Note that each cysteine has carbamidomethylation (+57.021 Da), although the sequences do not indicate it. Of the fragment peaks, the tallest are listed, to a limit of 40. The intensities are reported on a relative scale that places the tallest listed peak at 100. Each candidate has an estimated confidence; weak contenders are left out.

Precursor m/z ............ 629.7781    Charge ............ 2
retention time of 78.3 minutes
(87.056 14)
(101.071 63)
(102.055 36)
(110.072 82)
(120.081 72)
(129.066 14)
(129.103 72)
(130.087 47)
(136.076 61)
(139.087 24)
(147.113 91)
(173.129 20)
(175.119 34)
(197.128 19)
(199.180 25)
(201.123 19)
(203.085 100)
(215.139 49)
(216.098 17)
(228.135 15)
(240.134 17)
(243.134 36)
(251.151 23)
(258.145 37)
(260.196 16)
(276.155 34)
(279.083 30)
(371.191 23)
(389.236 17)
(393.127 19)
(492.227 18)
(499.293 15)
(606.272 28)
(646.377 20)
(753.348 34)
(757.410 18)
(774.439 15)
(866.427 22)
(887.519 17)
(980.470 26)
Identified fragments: 147.113 [y1 +K], 276.155 [y2 +E], 492.227 [y4 +SE], 606.272 [y5 +N], 753.348 [y6 +F], 866.427 [y7 +L], 980.470 [y8 +N], 279.083 [b2 +M[+15.9949]M], 393.127 [b3 +N], 129.103 [y1-H2O], 130.087 [y1-NH3], 258.145 [y2-H2O], 87.056 [imm N], 102.055 [imm E], 120.081 [imm F]
Shortlist:
- M[+15.9949]MNLFNSEEK, 0.70
- MM[+15.9949]NLFNSEEK, 0.30
Protein: Intestinal acid PHOsphatase (pho-8, P90949); Position in protein: 241-250; Taxon: Caenorhabditis elegans; Measured neutral mass: 1257.542 Da

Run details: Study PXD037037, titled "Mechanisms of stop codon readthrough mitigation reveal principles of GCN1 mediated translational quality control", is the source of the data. Species in the dataset: Caenorhabditis elegans and Homo sapiens. Proteins were digested with trypsin. Run on Q Exactive HF, fragmented with HCD.